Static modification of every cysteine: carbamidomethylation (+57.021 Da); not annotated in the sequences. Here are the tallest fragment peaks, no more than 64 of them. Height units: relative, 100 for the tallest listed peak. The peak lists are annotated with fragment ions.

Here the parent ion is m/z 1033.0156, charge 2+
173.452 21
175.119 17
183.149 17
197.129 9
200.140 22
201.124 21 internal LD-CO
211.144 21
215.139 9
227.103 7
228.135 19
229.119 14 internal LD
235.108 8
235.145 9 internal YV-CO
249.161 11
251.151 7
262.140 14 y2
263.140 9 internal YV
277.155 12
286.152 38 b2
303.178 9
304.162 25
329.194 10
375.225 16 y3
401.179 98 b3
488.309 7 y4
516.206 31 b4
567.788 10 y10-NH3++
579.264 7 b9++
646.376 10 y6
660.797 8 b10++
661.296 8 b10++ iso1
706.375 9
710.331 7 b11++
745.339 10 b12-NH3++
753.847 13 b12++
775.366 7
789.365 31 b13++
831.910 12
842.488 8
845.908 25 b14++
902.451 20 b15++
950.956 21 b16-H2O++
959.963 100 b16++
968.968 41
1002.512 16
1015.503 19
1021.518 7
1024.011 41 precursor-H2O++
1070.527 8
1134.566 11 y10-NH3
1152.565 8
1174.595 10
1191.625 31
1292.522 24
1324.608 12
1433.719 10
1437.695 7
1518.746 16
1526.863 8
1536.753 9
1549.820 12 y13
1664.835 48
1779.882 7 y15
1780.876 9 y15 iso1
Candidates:
1. REN(+0.98)DRIENEYVSALLDK - 99%
Modified residues: deamidation on N3 | Chemical formula: C87H141N25O33 | Theoretical neutral mass: 2064.0124 Da | Precursor mass error: +2.1 ppm | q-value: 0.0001 | Protein: Trigger factor (tig, Q8R5Z2) | Protein's organism: Fusobacterium nucleatum | Measured neutral mass: 2064.017 Da

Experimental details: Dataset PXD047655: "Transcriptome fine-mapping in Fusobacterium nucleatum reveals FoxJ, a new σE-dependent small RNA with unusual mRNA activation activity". The sample analysed here came from Fusobacterium nucleatum subsp. nucleatum ATCC 23726. The protease used was trypsin. Instrument = Orbitrap Fusion; fragmentation = HCD.